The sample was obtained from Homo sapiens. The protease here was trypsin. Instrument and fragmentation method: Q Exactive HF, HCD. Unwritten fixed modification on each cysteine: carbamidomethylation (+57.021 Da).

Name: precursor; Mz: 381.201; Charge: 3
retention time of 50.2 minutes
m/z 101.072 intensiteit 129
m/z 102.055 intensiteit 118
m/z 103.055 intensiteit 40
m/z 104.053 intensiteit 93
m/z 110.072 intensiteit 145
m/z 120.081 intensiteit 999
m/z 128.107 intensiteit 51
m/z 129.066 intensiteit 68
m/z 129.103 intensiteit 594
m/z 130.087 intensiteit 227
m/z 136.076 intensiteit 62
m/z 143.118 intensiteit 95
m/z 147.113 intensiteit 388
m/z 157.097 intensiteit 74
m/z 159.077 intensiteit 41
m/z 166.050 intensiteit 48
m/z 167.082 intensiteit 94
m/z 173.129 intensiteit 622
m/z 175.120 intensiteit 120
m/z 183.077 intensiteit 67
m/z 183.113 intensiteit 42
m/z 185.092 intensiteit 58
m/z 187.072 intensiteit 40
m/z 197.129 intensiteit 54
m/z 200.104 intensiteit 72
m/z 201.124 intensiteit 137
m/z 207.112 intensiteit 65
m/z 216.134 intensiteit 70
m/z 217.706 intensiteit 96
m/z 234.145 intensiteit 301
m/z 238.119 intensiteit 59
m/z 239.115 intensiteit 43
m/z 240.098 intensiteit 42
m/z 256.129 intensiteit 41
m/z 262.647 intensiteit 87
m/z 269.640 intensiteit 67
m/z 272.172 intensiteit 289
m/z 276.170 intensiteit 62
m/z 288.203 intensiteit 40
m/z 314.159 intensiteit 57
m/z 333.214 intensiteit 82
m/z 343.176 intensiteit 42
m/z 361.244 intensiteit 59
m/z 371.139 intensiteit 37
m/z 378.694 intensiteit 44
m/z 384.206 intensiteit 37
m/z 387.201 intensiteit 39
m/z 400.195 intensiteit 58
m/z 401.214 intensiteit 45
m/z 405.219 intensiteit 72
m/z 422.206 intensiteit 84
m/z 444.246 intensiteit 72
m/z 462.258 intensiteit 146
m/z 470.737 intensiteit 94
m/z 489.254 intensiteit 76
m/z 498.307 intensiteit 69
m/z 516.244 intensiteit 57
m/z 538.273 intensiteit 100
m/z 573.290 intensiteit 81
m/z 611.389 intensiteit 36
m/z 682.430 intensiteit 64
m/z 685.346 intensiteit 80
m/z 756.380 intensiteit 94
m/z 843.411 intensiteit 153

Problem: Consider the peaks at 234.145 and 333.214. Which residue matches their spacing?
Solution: The gap amounts to 99.069; the matching residue is valine (V) at residue mass 99.068.

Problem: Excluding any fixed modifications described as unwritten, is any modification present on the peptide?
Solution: None.

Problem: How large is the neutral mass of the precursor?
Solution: With 1.00728 as the proton mass, (m/z − 1.00728) × 3 = 1140.581 Da.

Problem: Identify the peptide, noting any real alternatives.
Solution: FKEFQEVSK, firm, 99%

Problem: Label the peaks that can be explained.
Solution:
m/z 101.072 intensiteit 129 [immonium Q]
m/z 102.055 intensiteit 118 [immonium E]
m/z 103.055 intensiteit 40 [?]
m/z 104.053 intensiteit 93 [?]
m/z 110.072 intensiteit 145 [?]
m/z 120.081 intensiteit 999 [immonium F]
m/z 128.107 intensiteit 51 [?]
m/z 129.066 intensiteit 68 [?]
m/z 129.103 intensiteit 594 [y1-H2O]
m/z 130.087 intensiteit 227 [y1-NH3]
m/z 136.076 intensiteit 62 [?]
m/z 143.118 intensiteit 95 [?]
m/z 147.113 intensiteit 388 [y1]
m/z 157.097 intensiteit 74 [?]
m/z 159.077 intensiteit 41 [?]
m/z 166.050 intensiteit 48 [?]
m/z 167.082 intensiteit 94 [?]
m/z 173.129 intensiteit 622 [?]
m/z 175.120 intensiteit 120 [?]
m/z 183.077 intensiteit 67 [?]
m/z 183.113 intensiteit 42 [?]
m/z 185.092 intensiteit 58 [?]
m/z 187.072 intensiteit 40 [?]
m/z 197.129 intensiteit 54 [?]
m/z 200.104 intensiteit 72 [?]
m/z 201.124 intensiteit 137 [?]
m/z 207.112 intensiteit 65 [?]
m/z 216.134 intensiteit 70 [y2-H2O]
m/z 217.706 intensiteit 96 [?]
m/z 234.145 intensiteit 301 [y2]
m/z 238.119 intensiteit 59 [?]
m/z 239.115 intensiteit 43 [?]
m/z 240.098 intensiteit 42 [?]
m/z 256.129 intensiteit 41 [?]
m/z 262.647 intensiteit 87 [?]
m/z 269.640 intensiteit 67 [?]
m/z 272.172 intensiteit 289 [?]
m/z 276.170 intensiteit 62 [b2]
m/z 288.203 intensiteit 40 [?]
m/z 314.159 intensiteit 57 [?]
m/z 333.214 intensiteit 82 [y3]
m/z 343.176 intensiteit 42 [?]
m/z 361.244 intensiteit 59 [?]
m/z 371.139 intensiteit 37 [?]
m/z 378.694 intensiteit 44 [?]
m/z 384.206 intensiteit 37 [?]
m/z 387.201 intensiteit 39 [b3-H2O]
m/z 400.195 intensiteit 58 [?]
m/z 401.214 intensiteit 45 [?]
m/z 405.219 intensiteit 72 [b3]
m/z 422.206 intensiteit 84 [?]
m/z 444.246 intensiteit 72 [y4-H2O]
m/z 462.258 intensiteit 146 [y4]
m/z 470.737 intensiteit 94 [?]
m/z 489.254 intensiteit 76 [y8-NH3^2+]
m/z 498.307 intensiteit 69 [?]
m/z 516.244 intensiteit 57 [?]
m/z 538.273 intensiteit 100 [?]
m/z 573.290 intensiteit 81 [y5-NH3]
m/z 611.389 intensiteit 36 [?]
m/z 682.430 intensiteit 64 [?]
m/z 685.346 intensiteit 80 [?]
m/z 756.380 intensiteit 94 [?]
m/z 843.411 intensiteit 153 [?]

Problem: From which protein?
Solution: Dystonin (DST, Q03001), residues 5064 to 5072.